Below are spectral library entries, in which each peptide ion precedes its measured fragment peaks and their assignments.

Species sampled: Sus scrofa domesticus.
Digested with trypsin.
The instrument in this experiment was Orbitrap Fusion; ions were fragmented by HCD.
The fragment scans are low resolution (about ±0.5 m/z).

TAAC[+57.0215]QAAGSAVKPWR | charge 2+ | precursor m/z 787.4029
129.1 [42]
133.1 [27]
138.0 [13]
145.0 [25]
173.0 [43] b2
175.2 [33] y1
177.9 [21]
187.1 [9]
199.0 [10]
204.2 [25]
212.1 [11]
232.1 [14]
244.1 [19] b3
261.1 [10]
283.1 [9]
289.1 [29]
315.2 [10]
358.3 [11]
360.1 [21]
361.2 [15]
386.2 [14] b4-H2O
403.9 [10]
414.3 [11]
421.3 [14]
431.1 [10]
441.4 [13]
458.3 [100] y3
459.2 [43]
502.2 [13]
514.2 [9] b5-H2O
528.3 [10]
532.1 [17]
558.4 [9]
577.6 [23]
585.2 [19] b6-H2O
586.4 [53] y4
587.4 [18] y4+i
603.4 [14] b6
640.4 [11]
656.5 [16]
666.0 [13] y12^2
674.0 [9]
685.3 [10] y5
693.0 [11]
701.5 [22] y13^2
756.6 [14] y6
770.2 [12]
779.0 [10]
843.5 [15] y7
844.6 [18]
900.5 [78] y8
901.6 [63]
902.6 [18]
971.6 [74] y9
972.6 [56] y9+i
973.6 [10]
1042.6 [60] y10
1043.6 [53]
1044.6 [9]
1153.7 [9] y11-NH3
1170.7 [34] y11
1171.7 [28] y11+i
1330.7 [11] y12
1402.9 [11]
Probability: 0.99